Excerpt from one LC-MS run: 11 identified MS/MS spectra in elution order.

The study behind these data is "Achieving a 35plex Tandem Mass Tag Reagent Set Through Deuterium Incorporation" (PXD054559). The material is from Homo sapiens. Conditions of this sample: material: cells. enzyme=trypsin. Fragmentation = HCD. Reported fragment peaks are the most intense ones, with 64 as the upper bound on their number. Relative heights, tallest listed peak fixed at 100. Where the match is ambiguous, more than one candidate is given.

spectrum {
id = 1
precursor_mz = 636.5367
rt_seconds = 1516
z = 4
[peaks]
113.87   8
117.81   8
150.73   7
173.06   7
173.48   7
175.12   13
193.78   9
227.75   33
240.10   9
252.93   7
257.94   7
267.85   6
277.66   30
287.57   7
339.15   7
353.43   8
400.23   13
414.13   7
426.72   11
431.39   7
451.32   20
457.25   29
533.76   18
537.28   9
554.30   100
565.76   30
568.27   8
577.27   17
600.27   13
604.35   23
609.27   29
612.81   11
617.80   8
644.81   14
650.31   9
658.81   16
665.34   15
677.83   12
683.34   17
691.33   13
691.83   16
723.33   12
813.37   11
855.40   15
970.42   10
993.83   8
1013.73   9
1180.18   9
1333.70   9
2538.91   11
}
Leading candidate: [+304.2071]-M[+15.9949]REDYDSVEQDGDEPGPQR
How sure: high
Next best: none in contention
PTMs: a TMTpro tag on the N-terminus and oxidation on M1 | Molecular formula: C97[13C]7H160N28[15N]2O42S | Theoretical neutral mass: 2542.1203 Da | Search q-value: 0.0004 | Protein match: RNA-binding protein 8A (RBM8A, Q9Y5S9) | Protein positions: 50-68 | Organism: Homo sapiens | Order not shown by the fragments: M1-D4, Y5-D6, G12-D13, P17-Q18
Explained peaks: y1+ = 175.12; y3+ = 400.23; y4+ = 457.25; y5+ = 554.30; y5++ = 277.66; y6+ = 683.34; y8+ = 855.40; y9+ = 970.42; b4++ = 426.72; b6++ = 565.76; b7++ = 609.27; b8++ = 658.81; b9++ = 723.33; y5-NH3+ = 537.28; y6-H2O+ = 665.34; b7-H2O++ = 600.27; DG internal = 173.06

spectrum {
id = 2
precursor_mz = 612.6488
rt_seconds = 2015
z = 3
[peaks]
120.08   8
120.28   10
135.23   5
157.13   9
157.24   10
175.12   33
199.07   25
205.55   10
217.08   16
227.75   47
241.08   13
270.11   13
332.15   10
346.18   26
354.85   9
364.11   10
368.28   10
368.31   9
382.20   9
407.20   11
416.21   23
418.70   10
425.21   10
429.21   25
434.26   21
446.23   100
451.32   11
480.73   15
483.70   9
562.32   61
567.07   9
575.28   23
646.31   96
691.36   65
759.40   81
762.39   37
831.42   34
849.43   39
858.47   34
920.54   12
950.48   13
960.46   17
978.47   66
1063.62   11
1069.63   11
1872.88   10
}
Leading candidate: [+304.2071]-EQEASEVLAEPSSR
How sure: high
Next best: none in contention
PTMs: a TMTpro tag on the N-terminus | Molecular formula: C70[13C]7H127N19[15N]2O30 | Theoretical neutral mass: 1834.9233 Da | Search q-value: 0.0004 | Protein match: Pleckstrin homology-like domain family B member 3 (PHLDB3, Q6NSJ2) | Protein positions: 34-47 | Organism: Homo sapiens | Order not shown by the fragments: P11-S13
Explained peaks: y1+ = 175.12; y4+ = 446.23; y5+ = 575.28; y6+ = 646.31; y7+ = 759.40; y8+ = 858.47; b1+ = 434.26; b2+ = 562.32; b3+ = 691.36; b4+ = 762.39; b5+ = 849.43; b6+ = 978.47; y3-NH3+ = 332.15; y4-NH3+ = 429.21; b5-H2O+ = 831.42; b6-H2O+ = 960.46; SE-H2O internal = 199.07; SE internal = 217.08

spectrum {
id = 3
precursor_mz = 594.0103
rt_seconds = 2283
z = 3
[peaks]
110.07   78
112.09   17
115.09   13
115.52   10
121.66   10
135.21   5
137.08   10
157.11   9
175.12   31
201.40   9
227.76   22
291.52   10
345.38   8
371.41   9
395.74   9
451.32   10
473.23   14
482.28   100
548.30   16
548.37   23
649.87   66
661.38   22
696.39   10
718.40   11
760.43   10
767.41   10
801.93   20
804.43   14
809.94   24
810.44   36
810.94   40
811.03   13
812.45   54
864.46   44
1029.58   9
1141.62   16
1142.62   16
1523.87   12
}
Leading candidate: [+304.2071]-ENLVRPGIDHLGR
How sure: high
Next best: none in contention
PTMs: a TMTpro tag on the N-terminus | Molecular formula: C71[13C]7H131N23[15N]2O22 | Theoretical neutral mass: 1779.0076 Da | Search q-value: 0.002 | Protein match: SR-related and CTD-associated factor 8 (SCAF8, Q9UPN6) | Protein positions: 1069-1081 | Organism: Homo sapiens | Order not shown by the fragments: E1-N2, V4-R5, G7-D9, L11-G12
Explained peaks: y1+ = 175.12; y4+ = 482.28; y7+ = 767.41; y8+ = 864.46; b2+ = 548.30; b3+ = 661.38; b9++ = 649.87; b10++ = 718.40; y1-H2O+ = 157.11; immonium H = 110.07; immonium R-NH3 = 112.09

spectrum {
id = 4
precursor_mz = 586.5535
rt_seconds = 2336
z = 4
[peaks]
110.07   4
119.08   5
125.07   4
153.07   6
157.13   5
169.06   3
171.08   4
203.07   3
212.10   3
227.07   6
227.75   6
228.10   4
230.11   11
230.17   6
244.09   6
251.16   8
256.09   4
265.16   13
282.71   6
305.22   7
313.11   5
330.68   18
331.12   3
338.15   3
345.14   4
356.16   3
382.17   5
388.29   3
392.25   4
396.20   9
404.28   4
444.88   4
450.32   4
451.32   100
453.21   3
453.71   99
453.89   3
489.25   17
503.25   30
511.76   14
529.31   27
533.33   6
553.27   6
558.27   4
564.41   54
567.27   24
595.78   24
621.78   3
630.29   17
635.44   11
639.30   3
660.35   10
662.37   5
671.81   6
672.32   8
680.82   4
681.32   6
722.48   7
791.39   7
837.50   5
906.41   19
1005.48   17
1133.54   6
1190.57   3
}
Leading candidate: [+304.2071]-SHMMDVQGSTQDSAIK[+304.2071]
How sure: high
Next best: none in contention
PTMs: a TMTpro tag on the N-terminus and a TMTpro tag on K16 | Molecular formula: C85[13C]14H165N23[15N]4O33S2 | Theoretical neutral mass: 2342.1856 Da | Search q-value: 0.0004 | Protein match: Protein disulfide-isomerase A4 (PDIA4, P13667) | Protein positions: 371-386 | Organism: Homo sapiens | Order not shown by the fragments: T10-Q11
Explained peaks: y1+ = 451.32; y2+ = 564.41; y2++ = 282.71; y3+ = 635.44; y4+ = 722.48; y5+ = 837.50; b1+ = 392.25; b2+ = 529.31; b2++ = 265.16; b3+ = 660.35; b3++ = 330.68; b4+ = 791.39; b4++ = 396.20; b5+ = 906.41; b5++ = 453.71; b6+ = 1005.48; b6++ = 503.25; b7+ = 1133.54; b7++ = 567.27; b8+ = 1190.57; b8++ = 595.78; b9++ = 639.30; b7-H2O++ = 558.27; b9-H2O++ = 630.29; b10-H2O++ = 680.82; b10-NH3++ = 681.32; DS internal = 203.07; TQ-H2O internal = 212.10; TQ internal = 230.11; QD internal = 244.09; QDS-H2O internal = 313.11; QDS internal = 331.12; TQD internal = 345.14; immonium H = 110.07; intact tag = 305.22

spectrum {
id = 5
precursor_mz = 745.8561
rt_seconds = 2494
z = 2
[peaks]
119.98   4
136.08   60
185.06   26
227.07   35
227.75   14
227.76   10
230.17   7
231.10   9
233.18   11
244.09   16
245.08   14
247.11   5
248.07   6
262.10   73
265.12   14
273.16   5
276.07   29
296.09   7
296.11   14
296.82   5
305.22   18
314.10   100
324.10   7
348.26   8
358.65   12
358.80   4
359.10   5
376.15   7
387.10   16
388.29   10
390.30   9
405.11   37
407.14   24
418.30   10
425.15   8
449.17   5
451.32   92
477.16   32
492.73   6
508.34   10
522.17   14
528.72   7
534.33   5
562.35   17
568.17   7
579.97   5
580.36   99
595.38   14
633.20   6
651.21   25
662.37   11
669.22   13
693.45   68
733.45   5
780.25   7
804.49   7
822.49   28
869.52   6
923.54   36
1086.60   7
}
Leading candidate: [+42.0106]-SDC[+57.0215]YTELEK[+304.2071]
How sure: high
Next best: none in contention
PTMs: acetylation on the N-terminus, carbamidomethylation on C3 and a TMTpro tag on K9 | Molecular formula: C57[13C]7H100N12[15N]2O24S | Theoretical neutral mass: 1489.6931 Da | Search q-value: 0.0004 | Protein match: Protein S100-A16 (S100A16, Q96FQ6) | Protein positions: 2-10 | Organism: Homo sapiens | Order not shown by the fragments: S1-D2
Explained peaks: y1+ = 451.32; y2+ = 580.36; y3+ = 693.45; y4+ = 822.49; y5+ = 923.54; y6+ = 1086.60; b2+ = 245.08; b3+ = 405.11; b4+ = 568.17; b5+ = 669.22; y2-H2O+ = 562.35; y4-H2O+ = 804.49; b2-H2O+ = 227.07; b3-H2O+ = 387.10; b5-H2O+ = 651.21; b6-H2O+ = 780.25; TE internal = 231.10; YT-H2O internal = 247.11; DC[+57.0215]-CO internal = 248.07; YT internal = 265.12; DC[+57.0215] internal = 276.07; C[+57.0215]Y-CO internal = 296.11; C[+57.0215]Y internal = 324.10; C[+57.0215]YT-H2O internal = 407.14; C[+57.0215]YT internal = 425.15; immonium Y = 136.08; intact tag = 305.22

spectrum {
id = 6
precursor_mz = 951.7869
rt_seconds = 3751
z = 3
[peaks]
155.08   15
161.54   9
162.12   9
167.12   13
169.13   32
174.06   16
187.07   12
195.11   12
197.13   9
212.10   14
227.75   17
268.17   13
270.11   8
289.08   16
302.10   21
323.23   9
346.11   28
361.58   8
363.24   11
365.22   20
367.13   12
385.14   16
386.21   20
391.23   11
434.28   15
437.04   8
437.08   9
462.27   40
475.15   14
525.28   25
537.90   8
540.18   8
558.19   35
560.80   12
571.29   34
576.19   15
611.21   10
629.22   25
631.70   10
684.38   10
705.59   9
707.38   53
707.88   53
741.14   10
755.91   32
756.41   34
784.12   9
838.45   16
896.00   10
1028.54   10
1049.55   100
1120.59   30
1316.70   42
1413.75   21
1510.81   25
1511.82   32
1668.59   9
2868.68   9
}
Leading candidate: [+42.0106]-MDGETAEEQGGPVPPPVAPGGPGLGGAPGGR
How sure: fairly high
Next best: none in contention
PTMs: acetylation on the N-terminus | Molecular formula: C121H189N35O43S | Theoretical neutral mass: 2852.3399 Da | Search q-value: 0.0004 | Protein match: MAP kinase-activated protein kinase 3 (MAPKAPK3, Q16644) | Protein positions: 1-31 | Organism: Homo sapiens | Order not shown by the fragments: A6-V13, P16-V17, P19-G21, P22-G23, G25-A27, P28-R31
Explained peaks: y4+ = 386.21; y7+ = 571.29; y8+ = 684.38; y10+ = 838.45; y13+ = 1049.55; y13++ = 525.28; y14+ = 1120.59; y14++ = 560.80; y16+ = 1316.70; y17+ = 1413.75; y17++ = 707.38; y18+ = 1510.81; y18++ = 755.91; b1+ = 174.06; b2+ = 289.08; b3+ = 346.11; b4+ = 475.15; b5+ = 576.19; b5-H2O+ = 558.19; b6-H2O+ = 629.22; GP internal = 155.08; PP-CO internal = 167.12; PV-CO internal = 169.13; GE internal = 187.07; PP internal = 195.11; PV internal = 197.13; GGP internal = 212.10; PVA internal = 268.17; DGE internal = 302.10; PPVA internal = 365.22; PVPP internal = 391.23; PPPVA internal = 462.27; y17++ isotope = 707.88; y18++ isotope = 756.41; y18+ isotope = 1511.82

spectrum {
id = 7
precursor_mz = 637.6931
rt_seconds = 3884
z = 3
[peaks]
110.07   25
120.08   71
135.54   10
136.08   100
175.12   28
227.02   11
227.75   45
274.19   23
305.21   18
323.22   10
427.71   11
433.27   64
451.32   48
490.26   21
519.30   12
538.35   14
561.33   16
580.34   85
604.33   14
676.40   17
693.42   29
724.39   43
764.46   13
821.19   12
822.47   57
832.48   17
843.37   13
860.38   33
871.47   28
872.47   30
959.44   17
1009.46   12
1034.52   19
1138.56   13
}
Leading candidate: [+304.2071]-QGAYFYLAGNAK[+304.2071]
How sure: high
Next best: none in contention
PTMs: a TMTpro tag on the N-terminus and a TMTpro tag on K12 | Molecular formula: C77[13C]14H137N17[15N]4O23 | Theoretical neutral mass: 1910.0547 Da | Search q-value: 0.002 | Protein match: NADPH-dependent diflavin oxidoreductase 1 (NDOR1, Q9UHB4) | Protein positions: 542-553 | Organism: Homo sapiens | Order not shown by the fragments: G2-A3, G9-A11
Explained peaks: y1+ = 451.32; y4+ = 693.42; y5+ = 764.46; b1+ = 433.27; b3+ = 561.33; b4+ = 724.39; b5+ = 871.47; b6+ = 1034.52; y4-NH3+ = 676.40; immonium F = 120.08; immonium Y = 136.08; intact tag = 305.21; b5+ isotope = 872.47

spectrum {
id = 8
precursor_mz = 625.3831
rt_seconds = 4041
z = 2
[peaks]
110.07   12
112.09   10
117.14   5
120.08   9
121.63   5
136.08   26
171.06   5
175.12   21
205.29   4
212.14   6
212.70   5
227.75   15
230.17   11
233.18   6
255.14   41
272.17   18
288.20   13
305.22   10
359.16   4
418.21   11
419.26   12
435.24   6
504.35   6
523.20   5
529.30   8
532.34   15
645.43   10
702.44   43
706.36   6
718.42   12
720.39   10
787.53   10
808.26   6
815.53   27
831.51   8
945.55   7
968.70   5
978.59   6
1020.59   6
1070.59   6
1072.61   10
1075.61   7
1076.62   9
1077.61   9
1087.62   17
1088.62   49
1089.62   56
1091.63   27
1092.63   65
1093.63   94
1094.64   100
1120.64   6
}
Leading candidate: [+304.2071]-NLLGLYPR
How sure: high
Next best: none in contention
PTMs: a TMTpro tag on the N-terminus | Molecular formula: C52[13C]7H97N13[15N]2O14 | Theoretical neutral mass: 1248.7515 Da | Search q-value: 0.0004 | Order not shown by the fragments: none
Explained peaks: y1+ = 175.12; y2+ = 272.17; y3+ = 435.24; y6+ = 718.42; y7+ = 831.51; b1+ = 419.26; b2+ = 532.34; b3+ = 645.43; b4+ = 702.44; b5+ = 815.53; b6+ = 978.59; y2-NH3+ = 255.14; y3-NH3+ = 418.21; a2+ = 504.35; a5+ = 787.53; immonium R-NH3 = 112.09; immonium Y = 136.08; intact tag = 305.22

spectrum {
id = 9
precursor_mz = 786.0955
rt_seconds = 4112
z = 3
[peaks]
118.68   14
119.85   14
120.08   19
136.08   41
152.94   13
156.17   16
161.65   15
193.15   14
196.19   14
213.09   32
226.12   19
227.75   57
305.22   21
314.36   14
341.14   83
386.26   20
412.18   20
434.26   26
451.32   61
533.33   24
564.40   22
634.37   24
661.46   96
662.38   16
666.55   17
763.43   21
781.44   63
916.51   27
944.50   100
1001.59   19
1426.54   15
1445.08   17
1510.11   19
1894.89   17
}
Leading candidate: [+304.2071]-EVTFYPQDAPDQPLK[+304.2071]
How sure: high
Next best: none in contention
PTMs: a TMTpro tag on the N-terminus and a TMTpro tag on K15 | Molecular formula: C96[13C]14H168N20[15N]4O32 | Theoretical neutral mass: 2355.2608 Da | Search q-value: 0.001 | Protein match: Glutathione-specific gamma-glutamylcyclotransferase 1 (CHAC1, Q9BUX1) | Protein positions: 125-139 | Organism: Homo sapiens | Order not shown by the fragments: P6-A9, P10-Q12
Explained peaks: y1+ = 451.32; y2+ = 564.40; y3+ = 661.46; y6+ = 1001.59; b1+ = 434.26; b2+ = 533.33; b3+ = 634.37; b4+ = 781.44; b5+ = 944.50; b4-H2O+ = 763.43; a5+ = 916.51; PD internal = 213.09; PQ internal = 226.12; PQD internal = 341.14; immonium F = 120.08; immonium Y = 136.08; intact tag = 305.22

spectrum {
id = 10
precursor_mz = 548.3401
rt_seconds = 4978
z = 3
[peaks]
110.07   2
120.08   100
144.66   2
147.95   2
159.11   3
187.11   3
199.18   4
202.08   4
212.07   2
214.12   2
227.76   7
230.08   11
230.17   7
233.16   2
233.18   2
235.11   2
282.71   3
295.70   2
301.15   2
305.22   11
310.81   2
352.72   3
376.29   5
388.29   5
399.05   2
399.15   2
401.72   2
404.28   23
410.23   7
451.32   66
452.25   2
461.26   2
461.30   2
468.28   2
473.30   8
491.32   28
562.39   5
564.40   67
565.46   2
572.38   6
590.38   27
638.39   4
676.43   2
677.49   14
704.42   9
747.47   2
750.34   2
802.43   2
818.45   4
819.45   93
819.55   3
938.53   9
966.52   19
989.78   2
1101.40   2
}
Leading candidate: [+304.2071]-VSVNDFIIK[+304.2071]
How sure: high
Next best: none in contention
PTMs: a TMTpro tag on the N-terminus and a TMTpro tag on K9 | Molecular formula: C64[13C]14H129N13[15N]4O20 | Theoretical neutral mass: 1641.9951 Da | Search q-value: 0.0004 | Protein match: Pyruvate dehydrogenase protein X component, mitochondrial (PDHX, O00330) | Protein positions: 326-334 | Organism: Homo sapiens | Order not shown by the fragments: none
Explained peaks: y1+ = 451.32; y2+ = 564.40; y2++ = 282.71; y3+ = 677.49; b1+ = 404.28; b2+ = 491.32; b3+ = 590.38; b4+ = 704.42; b5+ = 819.45; b6+ = 966.52; b2-H2O+ = 473.30; b3-H2O+ = 572.38; b5-NH3+ = 802.43; a1+ = 376.29; a3+ = 562.39; a4+ = 676.43; a6+ = 938.53; SV-CO internal = 159.11; SV internal = 187.11; ND-CO internal = 202.08; VN internal = 214.12; ND internal = 230.08; SVN internal = 301.15; immonium F = 120.08; intact tag = 305.22

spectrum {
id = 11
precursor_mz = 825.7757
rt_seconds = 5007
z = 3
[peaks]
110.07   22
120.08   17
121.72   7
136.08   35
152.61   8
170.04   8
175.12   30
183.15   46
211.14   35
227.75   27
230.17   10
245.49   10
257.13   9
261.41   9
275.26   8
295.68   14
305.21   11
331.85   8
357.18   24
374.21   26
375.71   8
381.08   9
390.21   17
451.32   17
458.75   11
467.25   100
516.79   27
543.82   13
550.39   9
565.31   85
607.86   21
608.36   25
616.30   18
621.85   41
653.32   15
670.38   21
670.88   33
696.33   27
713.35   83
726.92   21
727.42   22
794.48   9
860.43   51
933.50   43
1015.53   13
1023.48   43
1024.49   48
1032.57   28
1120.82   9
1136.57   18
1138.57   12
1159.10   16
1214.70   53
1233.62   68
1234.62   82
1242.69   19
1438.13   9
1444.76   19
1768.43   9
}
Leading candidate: [+304.2071]-ERVEDVPIPIYFPPESQR
How sure: high
Next best: none in contention
PTMs: a TMTpro tag on the N-terminus | Molecular formula: C107[13C]7H176N26[15N]2O33 | Theoretical neutral mass: 2474.3130 Da | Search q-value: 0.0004 | Protein match: Large ribosomal subunit protein bL28m (MRPL28, Q13084) | Protein positions: 60-77 | Organism: Homo sapiens | Order not shown by the fragments: E1-R2, V3-D5, P14-E15, S16-Q17
Explained peaks: y1+ = 175.12; y3+ = 390.21; y5+ = 616.30; y6+ = 713.35; y6++ = 357.18; y7+ = 860.43; y8+ = 1023.48; y9+ = 1136.57; y10+ = 1233.62; b2++ = 295.68; b5+ = 933.50; b5++ = 467.25; b6+ = 1032.57; b6++ = 516.79; b7++ = 565.31; b8+ = 1242.69; b8++ = 621.85; b9++ = 670.38; b10++ = 726.92; y6-NH3+ = 696.33; b6-NH3+ = 1015.53; a8+ = 1214.70; PI-CO internal = 183.15; PI internal = 211.14; PIY internal = 374.21; immonium F = 120.08; immonium Y = 136.08; intact tag = 305.21; b9++ isotope = 670.88; b10++ isotope = 727.42; y8+ isotope = 1024.49; y10+ isotope = 1234.62